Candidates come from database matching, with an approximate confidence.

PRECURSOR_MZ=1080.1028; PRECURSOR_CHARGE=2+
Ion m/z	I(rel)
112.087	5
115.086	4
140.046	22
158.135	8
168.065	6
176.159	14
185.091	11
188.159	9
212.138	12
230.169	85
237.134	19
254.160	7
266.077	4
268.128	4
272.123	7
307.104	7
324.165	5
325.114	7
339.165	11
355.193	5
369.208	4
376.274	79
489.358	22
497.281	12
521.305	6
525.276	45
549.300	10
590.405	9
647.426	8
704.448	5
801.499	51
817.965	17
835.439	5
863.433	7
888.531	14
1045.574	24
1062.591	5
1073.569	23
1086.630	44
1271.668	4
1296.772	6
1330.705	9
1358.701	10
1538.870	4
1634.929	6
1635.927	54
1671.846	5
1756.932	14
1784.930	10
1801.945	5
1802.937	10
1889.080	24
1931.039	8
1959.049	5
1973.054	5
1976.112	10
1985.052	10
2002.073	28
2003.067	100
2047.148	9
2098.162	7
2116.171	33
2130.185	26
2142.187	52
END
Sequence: (+42.01)-AASPRPPGSPIPTSPGGTLK(+229.16) (99%)
Elemental formula: C93[13C]4H160N25[15N]O29; Theoretical neutral mass: 2158.1949 Da; Backbone bonds with an ion: 12 of 19; Source protein: Calponin-homology (CH) domain-containing protein (NEMVEDRAFT_v1g207272, A7S5V6); Observed mass: 2158.191 Da; Order taken from the database: A1-A2, P4-R5, P6-S9, P10-I11, P12-T13
Fragment ions: 376.274 y1+, 489.358 y2+, 590.405 y3+, 647.426 y4+, 704.448 y5+, 801.499 y6+, 888.531 y7+, 1086.630 y9+, 1296.772 y11+, 1634.929 y15+, 817.965 y15++, 185.091 b2+, 272.123 b3+, 525.276 b5+, 863.433 b9+, 1073.569 b11+, 1271.668 b13+, 1358.701 b14+, 497.281 a5+, 835.439 a9+, 1045.574 a11+, 1330.705 a14+, 339.165 int(PPGS), 355.193 int(GSPI), 549.300 int(PPGSPI), 112.087 imm R-NH3, 230.169 intact tag

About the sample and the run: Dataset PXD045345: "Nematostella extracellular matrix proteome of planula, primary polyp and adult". organism=Nematostella vectensis. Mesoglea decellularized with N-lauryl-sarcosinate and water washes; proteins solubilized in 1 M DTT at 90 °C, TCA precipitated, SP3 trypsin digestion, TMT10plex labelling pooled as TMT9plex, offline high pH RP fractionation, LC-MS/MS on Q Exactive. Experimental condition: material: decellularized mesoglea (extracellular matrix). Enzyme used for proteolysis: trypsin. Instrument: Q Exactive.